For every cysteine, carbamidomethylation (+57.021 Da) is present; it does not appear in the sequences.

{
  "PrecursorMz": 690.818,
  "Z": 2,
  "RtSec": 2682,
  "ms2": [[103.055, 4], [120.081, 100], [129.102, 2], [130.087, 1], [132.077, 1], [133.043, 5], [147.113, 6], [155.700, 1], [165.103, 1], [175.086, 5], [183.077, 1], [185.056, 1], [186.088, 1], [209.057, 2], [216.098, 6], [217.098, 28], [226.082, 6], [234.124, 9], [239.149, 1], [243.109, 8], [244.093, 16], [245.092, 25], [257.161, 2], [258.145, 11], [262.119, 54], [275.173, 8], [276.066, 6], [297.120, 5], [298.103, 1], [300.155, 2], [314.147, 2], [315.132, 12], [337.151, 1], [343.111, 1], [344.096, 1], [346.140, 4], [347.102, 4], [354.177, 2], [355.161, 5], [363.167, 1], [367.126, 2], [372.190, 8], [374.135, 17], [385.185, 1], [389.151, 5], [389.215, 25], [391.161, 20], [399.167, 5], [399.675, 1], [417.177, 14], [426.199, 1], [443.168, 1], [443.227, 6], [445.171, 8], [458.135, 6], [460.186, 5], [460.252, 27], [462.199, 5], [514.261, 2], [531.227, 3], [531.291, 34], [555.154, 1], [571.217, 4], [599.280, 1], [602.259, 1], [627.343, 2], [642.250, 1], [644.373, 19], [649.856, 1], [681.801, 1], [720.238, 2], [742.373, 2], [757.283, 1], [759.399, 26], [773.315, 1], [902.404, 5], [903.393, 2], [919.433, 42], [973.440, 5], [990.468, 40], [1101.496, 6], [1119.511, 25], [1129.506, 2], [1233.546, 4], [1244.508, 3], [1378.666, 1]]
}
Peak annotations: 147.113 (y1 +K) | 275.173 (y2 +Q) | 389.215 (y3 +N) | 460.252 (y4 +A) | 531.291 (y5 +A) | 644.373 (y6 +L) | 759.399 (y7 +D) | 919.433 (y8 +C) | 990.468 (y9 +A) | 1119.511 (y10 +E) | 1233.546 (y11 +N) | 262.119 (b2 +FN) | 391.161 (b3 +E) | 462.199 (b4 +A) | 129.102 (y1-H2O) | 130.087 (y1-NH3) | 257.161 (y2-H2O) | 258.145 (y2-NH3) | 372.190 (y3-NH3) | 443.227 (y4-NH3) | 514.261 (y5-NH3) | 627.343 (y6-NH3) | 742.373 (y7-NH3) | 902.404 (y8-NH3) | 973.440 (y9-NH3) | 1101.496 (y10-H2O) | 245.092 (b2-NH3) | 374.135 (b3-NH3) | 445.171 (b4-NH3) | 234.124 (a2) | 363.167 (a3) | 186.088 (internal-AN) | 216.098 (internal-NE-CO) | 226.082 (internal-NE-H2O) | 243.109 (internal-NQ) | 244.093 (internal-NE) | 276.066 (internal-CD) | 297.120 (internal-NEA-H2O) | 300.155 (internal-DLA) | 314.147 (internal-ANQ) | 315.132 (internal-NEA) | 347.102 (internal-ACD) | 385.185 (internal-AANQ) | 389.151 (internal-CDL) | 460.186 (internal-ACDL) | 120.081 (imm F) | 133.043 (imm C(cam))
Possible peptides:
- FNEACDLAANQK: 99%
Modified residues: only the fixed ones; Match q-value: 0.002; From protein: Mitotic checkpoint serine/threonine-protein kinase bub-1 (bub-1, Q21776); Taxon: Caenorhabditis elegans; Residues the ladder does not order: none

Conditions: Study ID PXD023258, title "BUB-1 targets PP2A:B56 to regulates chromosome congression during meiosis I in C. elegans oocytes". Sample: Caenorhabditis elegans. Recorded for this sample: material: embryo extract; genotype: endogenous GFP-tagged BUB-1; treatment: GFP nanobody pull-down. The protease used was trypsin. Acquisition instrument: Q Exactive Plus.